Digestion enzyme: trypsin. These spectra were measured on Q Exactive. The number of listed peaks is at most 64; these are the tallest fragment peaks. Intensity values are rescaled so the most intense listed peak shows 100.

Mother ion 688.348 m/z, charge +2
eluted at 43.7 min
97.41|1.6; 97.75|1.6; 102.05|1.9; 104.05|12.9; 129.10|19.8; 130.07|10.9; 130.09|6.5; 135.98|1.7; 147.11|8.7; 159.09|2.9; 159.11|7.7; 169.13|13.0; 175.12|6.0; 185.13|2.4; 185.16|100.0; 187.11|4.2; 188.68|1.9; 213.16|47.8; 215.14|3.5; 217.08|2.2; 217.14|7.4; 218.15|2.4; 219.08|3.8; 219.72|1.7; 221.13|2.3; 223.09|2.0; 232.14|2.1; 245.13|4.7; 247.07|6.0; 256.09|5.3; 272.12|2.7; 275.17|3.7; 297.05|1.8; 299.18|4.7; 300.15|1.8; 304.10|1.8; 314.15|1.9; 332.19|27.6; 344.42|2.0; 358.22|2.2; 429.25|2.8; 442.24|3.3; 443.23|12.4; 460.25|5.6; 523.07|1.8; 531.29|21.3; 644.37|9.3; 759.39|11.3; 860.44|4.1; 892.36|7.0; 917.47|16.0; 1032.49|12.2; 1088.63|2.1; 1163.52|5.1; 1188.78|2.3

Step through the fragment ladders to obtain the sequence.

Neutral mass 1374.681 Da (precursor m/z 688.348, 2+).

In the y series, reading runs from the C-terminus and begins at water plus a proton (19.018):
y1 147.11: +128.09 = K
y2 218.15: +71.04 = A
y3 275.17: +57.02 = G
y4 332.19: +57.02 = G
y5 460.25: +128.06 = Q
y6 531.29: +71.04 = A
y7 644.37: +113.08 = L/I
y8 759.39: +115.02 = D
y9 860.44: +101.05 = T
y10 917.47: +57.03 = G
y11 1032.49: +115.02 = D
y12 1163.52: +131.03 = M
Last y -> MH+ (whole peptide): 212.17 = possibly L/I + V

So far the sequence reads [gap 212.17]MDGTDLAQGGAK, with masses in place of the unread parts. L is written for L/I.

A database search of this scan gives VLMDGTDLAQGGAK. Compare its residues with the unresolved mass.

VL accounts for the 212.17 gap (calc. 212.152).
Whole peptide: calculated 1374.681 Da, measured 1374.681.

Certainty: near certain, 99%
Marked peaks: imm. M 104.05; y1-H2O 129.10; y1-NH3 130.09; y1 147.11; int LA 185.13; a2 185.16; b2 213.16; int TD 217.08; int LM-CO 217.14; y2 218.15; int MD-CO 219.08; int LM 245.13; int MD 247.07; y3 275.17; int DLA 300.15; int AQGG 314.15; y4 332.19; y5-NH3 443.23; y5 460.25; y6 531.29; y7 644.37; y8 759.39; y9 860.44; y10 917.47; y11 1032.49; y12 1163.52